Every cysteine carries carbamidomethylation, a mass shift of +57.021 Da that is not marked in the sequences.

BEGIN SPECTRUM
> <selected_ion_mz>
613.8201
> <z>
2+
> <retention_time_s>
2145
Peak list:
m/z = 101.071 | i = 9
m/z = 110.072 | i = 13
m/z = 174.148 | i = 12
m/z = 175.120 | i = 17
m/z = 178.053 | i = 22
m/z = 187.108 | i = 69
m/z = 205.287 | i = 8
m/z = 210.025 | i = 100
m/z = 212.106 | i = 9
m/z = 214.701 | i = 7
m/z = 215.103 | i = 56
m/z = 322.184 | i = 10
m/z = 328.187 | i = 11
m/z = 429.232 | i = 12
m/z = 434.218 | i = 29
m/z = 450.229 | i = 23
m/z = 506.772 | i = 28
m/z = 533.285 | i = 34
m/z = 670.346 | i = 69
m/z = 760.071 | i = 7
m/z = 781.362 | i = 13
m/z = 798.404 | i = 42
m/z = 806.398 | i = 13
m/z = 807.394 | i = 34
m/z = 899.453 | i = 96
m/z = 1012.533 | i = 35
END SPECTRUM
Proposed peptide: DVITQHVCVR, 99%
PTMs: only the fixed ones | Chemical formula: C51H87N17O16S | Theoretical neutral mass: 1225.6237 Da | Mass error: +1.6 ppm | Intensity explained: 70% | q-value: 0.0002 | Order taken from the database: D1-V2, C8-V9
Annotated peaks: 101.071: immonium Q; 110.072: immonium H; 175.120: y1; 187.108: a2; 215.103: b2; 328.187: b3; 429.232: b4; 434.218: y3; 450.229: y7++; 506.772: y8++; 533.285: y4; 670.346: y5; 798.404: y6; 899.453: y7; 1012.533: y8

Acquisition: The peptides come from proteins digested with trypsin. Run on Q Exactive, fragmented with HCD.